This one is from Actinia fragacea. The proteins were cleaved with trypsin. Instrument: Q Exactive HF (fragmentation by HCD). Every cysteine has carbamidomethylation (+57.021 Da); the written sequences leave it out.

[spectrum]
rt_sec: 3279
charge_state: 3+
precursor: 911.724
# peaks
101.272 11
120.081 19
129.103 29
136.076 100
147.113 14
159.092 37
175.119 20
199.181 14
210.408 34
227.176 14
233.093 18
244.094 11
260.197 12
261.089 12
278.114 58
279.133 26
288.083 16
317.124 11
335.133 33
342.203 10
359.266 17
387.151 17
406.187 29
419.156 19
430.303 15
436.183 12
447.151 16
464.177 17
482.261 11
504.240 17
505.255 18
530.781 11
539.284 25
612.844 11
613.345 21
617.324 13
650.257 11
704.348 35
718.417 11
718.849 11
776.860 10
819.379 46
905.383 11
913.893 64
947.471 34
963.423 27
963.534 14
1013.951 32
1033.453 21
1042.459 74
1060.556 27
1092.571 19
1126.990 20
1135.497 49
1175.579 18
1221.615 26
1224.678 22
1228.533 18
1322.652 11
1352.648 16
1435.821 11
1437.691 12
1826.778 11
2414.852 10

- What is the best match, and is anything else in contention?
  YNGEWGTVCDDNFDIKDAQVACR
Reliability: 0.90

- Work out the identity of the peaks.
  136.076 is Imm-Y; 1042.459 is y_18(2+); 913.893 is y_15(2+); 278.114 is b_2; 1135.497 is y_19(2+); 819.379 is y_7; 159.092 is Imm-W; 704.348 is y_6; 947.471 is y_8; 335.133 is b_3; 1013.951 is y_17(2+); 406.187 is y_3; 1060.556 is y_9; 963.423 is y_16(2+); 1033.453 is y_18-18(2+); 175.119 is y_1; 1126.990 is y_19-17(2+); 120.081 is Imm-F; 505.255 is y_4; 1175.579 is y_10; 1228.533 is y_21(2+); 464.177 is b_4; 447.151 is b_4-17; 436.183 is a_4; 261.089 is b_2-17; 718.849 is y_12(2+); 650.257 is b_5; 905.383 is y_15-17(2+); 317.124 is b_3-18; 530.781 is y_9(2+); 1322.652 is y_11; 1826.778 is y_15

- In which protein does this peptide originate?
  Deleted in malignant brain tumors 1 protein-like (LOC116299620, A0A6P8IDD0, Actinia tenebrosa), residues 1112 to 1134.

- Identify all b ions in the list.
  b2, b3, b4 and b5.